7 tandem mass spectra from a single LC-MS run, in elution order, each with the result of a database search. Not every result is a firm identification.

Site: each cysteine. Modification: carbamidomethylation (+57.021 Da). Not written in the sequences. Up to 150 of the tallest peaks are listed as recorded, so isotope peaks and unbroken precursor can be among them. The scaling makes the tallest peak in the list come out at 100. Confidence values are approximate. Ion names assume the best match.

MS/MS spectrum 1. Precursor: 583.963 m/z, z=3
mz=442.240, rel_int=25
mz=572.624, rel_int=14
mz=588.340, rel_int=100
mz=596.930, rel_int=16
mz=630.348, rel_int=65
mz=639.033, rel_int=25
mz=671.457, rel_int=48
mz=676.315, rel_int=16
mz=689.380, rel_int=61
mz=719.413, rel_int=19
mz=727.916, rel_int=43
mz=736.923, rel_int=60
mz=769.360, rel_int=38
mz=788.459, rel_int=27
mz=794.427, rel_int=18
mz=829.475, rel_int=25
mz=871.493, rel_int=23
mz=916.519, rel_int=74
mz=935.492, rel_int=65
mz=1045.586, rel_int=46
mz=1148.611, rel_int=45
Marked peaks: none made
Candidate sequences: unidentified

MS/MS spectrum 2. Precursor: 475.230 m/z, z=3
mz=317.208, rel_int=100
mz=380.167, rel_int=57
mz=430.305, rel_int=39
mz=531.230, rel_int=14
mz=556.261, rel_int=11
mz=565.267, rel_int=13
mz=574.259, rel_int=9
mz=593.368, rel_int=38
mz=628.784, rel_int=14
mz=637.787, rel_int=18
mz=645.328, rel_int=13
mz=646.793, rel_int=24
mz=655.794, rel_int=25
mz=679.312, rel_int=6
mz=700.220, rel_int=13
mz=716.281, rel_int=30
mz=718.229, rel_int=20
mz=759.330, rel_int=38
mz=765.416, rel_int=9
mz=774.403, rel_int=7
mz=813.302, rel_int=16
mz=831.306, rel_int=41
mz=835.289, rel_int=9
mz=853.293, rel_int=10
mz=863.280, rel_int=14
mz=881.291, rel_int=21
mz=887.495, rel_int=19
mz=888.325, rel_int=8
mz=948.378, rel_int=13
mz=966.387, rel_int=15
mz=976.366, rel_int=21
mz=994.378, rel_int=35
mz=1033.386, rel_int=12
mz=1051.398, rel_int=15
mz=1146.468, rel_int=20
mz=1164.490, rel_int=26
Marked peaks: none made
Candidate sequences: unidentified

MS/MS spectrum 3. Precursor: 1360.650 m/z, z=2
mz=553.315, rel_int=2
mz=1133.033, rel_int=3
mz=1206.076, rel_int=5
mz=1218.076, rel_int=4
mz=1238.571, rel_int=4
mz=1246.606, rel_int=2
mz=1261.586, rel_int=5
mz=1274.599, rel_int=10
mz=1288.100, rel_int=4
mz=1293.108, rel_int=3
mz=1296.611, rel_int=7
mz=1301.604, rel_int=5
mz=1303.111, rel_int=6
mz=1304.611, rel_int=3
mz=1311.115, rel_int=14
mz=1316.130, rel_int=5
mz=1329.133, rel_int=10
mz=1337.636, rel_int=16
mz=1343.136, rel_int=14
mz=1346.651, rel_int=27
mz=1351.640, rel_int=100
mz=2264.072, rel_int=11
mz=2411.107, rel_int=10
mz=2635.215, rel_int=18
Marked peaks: none made
Candidate sequences: no reliable match

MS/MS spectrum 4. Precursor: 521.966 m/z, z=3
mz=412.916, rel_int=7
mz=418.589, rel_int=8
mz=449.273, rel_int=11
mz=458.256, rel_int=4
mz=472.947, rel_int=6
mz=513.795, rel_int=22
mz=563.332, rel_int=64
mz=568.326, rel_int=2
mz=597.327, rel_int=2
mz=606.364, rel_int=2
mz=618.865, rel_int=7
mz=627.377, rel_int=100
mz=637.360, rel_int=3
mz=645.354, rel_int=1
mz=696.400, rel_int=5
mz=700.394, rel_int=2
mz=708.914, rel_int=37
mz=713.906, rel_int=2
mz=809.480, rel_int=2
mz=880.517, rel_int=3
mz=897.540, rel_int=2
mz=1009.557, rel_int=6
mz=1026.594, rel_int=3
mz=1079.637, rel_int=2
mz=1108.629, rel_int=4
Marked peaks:
418.59,y10³⁺
449.27,y7²⁺
458.26,y3
513.80,y8²⁺
563.33,y9²⁺
597.33,y4-NH3
618.87,y10-NH3²⁺
627.38,y10²⁺
696.40,y5-NH3
700.39,y11-NH3²⁺
708.91,y11²⁺
809.48,y6-NH3
880.52,y7-NH3
897.54,y7
1009.56,y8-NH3
1026.59,y8
1108.63,y9-NH3
Candidate sequences:
* FYKVEAIVRPWR (0.99)

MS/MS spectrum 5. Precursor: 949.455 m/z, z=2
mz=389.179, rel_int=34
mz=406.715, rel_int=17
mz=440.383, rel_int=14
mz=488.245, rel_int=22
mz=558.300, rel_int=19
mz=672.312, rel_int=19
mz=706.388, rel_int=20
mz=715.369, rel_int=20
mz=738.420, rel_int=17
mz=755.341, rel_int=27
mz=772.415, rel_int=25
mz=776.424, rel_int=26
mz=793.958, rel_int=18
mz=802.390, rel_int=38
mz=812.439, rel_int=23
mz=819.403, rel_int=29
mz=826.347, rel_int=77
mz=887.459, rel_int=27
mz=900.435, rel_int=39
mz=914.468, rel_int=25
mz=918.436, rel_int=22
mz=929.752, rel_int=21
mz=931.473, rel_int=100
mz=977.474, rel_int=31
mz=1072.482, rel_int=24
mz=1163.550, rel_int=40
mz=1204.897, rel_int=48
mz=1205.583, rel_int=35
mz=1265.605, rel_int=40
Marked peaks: none made
Candidate sequences: none found

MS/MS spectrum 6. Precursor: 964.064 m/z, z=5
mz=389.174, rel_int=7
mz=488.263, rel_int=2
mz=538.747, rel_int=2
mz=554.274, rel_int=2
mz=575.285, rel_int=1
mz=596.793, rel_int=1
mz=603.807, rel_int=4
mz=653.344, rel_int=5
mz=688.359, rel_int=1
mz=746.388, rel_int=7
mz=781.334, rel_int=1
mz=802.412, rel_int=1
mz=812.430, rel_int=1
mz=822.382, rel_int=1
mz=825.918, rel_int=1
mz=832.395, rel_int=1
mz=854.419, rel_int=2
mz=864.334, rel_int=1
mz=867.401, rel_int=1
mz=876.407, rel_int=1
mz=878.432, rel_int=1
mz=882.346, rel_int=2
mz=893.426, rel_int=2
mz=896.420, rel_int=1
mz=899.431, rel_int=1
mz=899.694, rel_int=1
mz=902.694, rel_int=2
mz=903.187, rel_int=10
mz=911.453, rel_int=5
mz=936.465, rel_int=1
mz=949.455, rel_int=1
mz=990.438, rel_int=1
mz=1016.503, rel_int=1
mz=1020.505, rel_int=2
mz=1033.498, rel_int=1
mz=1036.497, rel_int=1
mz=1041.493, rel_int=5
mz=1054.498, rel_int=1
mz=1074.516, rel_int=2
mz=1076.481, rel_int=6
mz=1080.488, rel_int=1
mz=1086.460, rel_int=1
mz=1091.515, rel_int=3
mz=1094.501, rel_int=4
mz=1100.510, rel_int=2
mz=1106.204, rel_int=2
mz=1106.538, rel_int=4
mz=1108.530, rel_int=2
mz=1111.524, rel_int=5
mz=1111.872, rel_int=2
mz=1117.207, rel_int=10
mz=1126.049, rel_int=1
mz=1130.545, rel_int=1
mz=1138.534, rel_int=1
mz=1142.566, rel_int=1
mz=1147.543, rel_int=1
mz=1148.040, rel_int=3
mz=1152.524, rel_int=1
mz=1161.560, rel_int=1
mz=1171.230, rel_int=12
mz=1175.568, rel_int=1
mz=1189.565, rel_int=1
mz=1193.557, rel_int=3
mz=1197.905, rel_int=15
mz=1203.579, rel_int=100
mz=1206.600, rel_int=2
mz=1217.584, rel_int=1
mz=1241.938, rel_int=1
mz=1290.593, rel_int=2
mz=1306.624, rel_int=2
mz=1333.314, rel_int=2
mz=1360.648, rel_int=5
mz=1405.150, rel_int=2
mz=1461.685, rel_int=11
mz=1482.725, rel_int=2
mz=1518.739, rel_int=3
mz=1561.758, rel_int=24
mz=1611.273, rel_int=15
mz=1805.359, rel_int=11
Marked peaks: none made
Candidate sequences: no peptide assigned

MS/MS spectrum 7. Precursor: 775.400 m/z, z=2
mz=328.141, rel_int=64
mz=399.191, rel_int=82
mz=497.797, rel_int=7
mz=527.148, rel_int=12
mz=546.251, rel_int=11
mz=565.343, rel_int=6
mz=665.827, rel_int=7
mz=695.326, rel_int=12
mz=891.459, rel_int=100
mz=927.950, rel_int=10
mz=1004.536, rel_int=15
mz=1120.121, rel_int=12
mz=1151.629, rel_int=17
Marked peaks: none made
Candidate sequences: unidentified

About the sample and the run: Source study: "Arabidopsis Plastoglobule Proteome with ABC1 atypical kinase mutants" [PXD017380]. Biological source: Arabidopsis thaliana. The sample: strain: Col-0; time: 2.5 weeks growth; medium: soil, 16 hour photoperiod. The sample was digested using trypsin. Instrument: Q Exactive.